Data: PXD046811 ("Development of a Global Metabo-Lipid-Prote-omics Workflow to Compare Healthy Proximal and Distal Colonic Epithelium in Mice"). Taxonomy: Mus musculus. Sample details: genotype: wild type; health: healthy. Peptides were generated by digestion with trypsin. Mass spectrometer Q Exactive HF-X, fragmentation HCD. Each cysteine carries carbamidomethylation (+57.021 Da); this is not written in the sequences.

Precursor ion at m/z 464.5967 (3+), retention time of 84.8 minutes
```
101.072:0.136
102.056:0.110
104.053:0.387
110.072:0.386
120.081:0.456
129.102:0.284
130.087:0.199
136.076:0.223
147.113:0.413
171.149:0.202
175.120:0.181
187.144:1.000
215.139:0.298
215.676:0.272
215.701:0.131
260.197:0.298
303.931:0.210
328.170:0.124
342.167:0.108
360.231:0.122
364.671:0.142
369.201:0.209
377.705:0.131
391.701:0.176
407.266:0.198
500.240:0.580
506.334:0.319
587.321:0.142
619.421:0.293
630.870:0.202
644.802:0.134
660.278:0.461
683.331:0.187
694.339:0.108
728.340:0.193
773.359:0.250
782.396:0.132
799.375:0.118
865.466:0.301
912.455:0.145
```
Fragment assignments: [(147.11, "y1 +K"), (260.20, "y2 +I"), (407.27, "y3 +F"), (506.33, "y4 +V"), (619.42, "y5 +L"), (630.87, "y10^2"), (660.28, "b5"), (773.36, "b6 +I"), (129.10, "y1-H2O"), (130.09, "y1-NH3"), (360.23, "int. LVF"), (102.06, "immonium E"), (104.05, "immonium M"), (120.08, "immonium F")]
Putative peptide: MNREEILVFIK (very high)
Mods: none
Chemical formula: C63H106N16O17S
Error: +2.9 ppm
Explained intensity: 40%
Bond coverage: 7 of 10
Measured neutral mass: 1390.768 Da
Order taken from the database: N2-E5